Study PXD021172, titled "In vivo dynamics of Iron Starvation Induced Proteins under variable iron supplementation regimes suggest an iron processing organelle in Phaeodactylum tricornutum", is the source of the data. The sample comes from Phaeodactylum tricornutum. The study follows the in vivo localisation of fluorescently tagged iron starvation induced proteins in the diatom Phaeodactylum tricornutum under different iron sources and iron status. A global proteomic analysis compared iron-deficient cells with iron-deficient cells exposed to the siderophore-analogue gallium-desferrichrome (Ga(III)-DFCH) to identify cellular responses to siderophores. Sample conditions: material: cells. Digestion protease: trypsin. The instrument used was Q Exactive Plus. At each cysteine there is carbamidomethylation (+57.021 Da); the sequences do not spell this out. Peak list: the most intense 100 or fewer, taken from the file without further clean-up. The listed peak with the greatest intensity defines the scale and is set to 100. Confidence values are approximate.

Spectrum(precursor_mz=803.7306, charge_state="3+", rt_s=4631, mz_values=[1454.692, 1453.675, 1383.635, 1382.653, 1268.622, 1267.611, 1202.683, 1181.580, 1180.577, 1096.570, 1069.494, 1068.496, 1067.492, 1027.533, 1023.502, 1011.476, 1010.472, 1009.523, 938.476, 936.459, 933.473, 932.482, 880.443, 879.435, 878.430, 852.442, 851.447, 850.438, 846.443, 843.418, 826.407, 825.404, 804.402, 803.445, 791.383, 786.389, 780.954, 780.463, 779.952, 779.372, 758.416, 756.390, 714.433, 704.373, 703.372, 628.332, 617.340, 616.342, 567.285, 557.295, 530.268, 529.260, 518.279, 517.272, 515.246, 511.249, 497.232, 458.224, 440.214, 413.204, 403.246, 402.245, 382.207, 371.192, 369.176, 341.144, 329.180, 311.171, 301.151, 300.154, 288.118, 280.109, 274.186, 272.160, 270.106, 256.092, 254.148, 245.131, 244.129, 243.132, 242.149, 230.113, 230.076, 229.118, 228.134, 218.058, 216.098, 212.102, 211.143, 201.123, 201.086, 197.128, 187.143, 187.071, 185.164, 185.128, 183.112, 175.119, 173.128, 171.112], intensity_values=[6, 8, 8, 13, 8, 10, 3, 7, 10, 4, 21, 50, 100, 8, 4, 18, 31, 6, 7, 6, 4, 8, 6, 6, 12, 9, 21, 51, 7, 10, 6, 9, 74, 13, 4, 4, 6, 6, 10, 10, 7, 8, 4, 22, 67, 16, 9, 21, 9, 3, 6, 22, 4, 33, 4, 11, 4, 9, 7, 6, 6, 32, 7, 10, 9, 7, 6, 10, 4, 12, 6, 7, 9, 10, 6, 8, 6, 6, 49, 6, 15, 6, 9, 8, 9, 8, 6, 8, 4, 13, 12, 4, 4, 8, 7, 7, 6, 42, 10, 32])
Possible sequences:
1) AVAESAVQSLADSLGCFSVDQVR - 99%
Molecular formula: C101H165N29O37S; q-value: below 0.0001; Source protein: UBA domain-containing protein (PTTT1_LOCUS29235, A0A8J9SYM9); Location: 179-201; Taxon: Phaeodactylum tricornutum
Identified fragments: 175.12 (y1) | 274.19 (y2) | 402.25 (y3) | 517.27 (y4) | 616.34 (y5) | 703.37 (y6) | 850.44 (y7) | 1010.47 (y8) | 1067.49 (y9) | 1180.58 (y10) | 1267.61 (y11) | 1453.68 (y13) | 171.11 (b2) | 242.15 (b3) | 371.19 (b4) | 458.22 (b5) | 529.26 (b6) | 628.33 (b7) | 756.39 (b8) | 843.42 (b9) | 1027.53 (b11) | 440.21 (b5-H2O) | 511.25 (b6-H2O) | 825.40 (b9-H2O) | 1009.52 (b11-H2O) | 173.13 (SL-CO internal) | 183.11 (SL-H2O internal) | 185.13 (LA internal) | 187.07 (AD internal) | 201.09 (AE internal) | 201.12 (SL internal) | 216.10 (QS internal) | 218.06 (GC internal) | 228.13 (VQ internal) | 254.15 (SLA-H2O internal) | 270.11 (AES-H2O internal) | 272.16 (SLA internal) | 288.12 (AES internal) | 300.15 (VAE internal) | 311.17 (QSL-H2O internal) | 329.18 (QSL internal) | 403.25 (y3 M+1) | 518.28 (y4 M+1) | 530.27 (b6 M+1) | 617.34 (y5 M+1) | 704.37 (y6 M+1) | 826.41 (b9-H2O M+1) | 851.45 (y7 M+1) | 852.44 (y7 M+2) | 1011.48 (y8 M+1) | 1068.50 (y9 M+1) | 1069.49 (y9 M+2) | 1181.58 (y10 M+1) | 1268.62 (y11 M+1)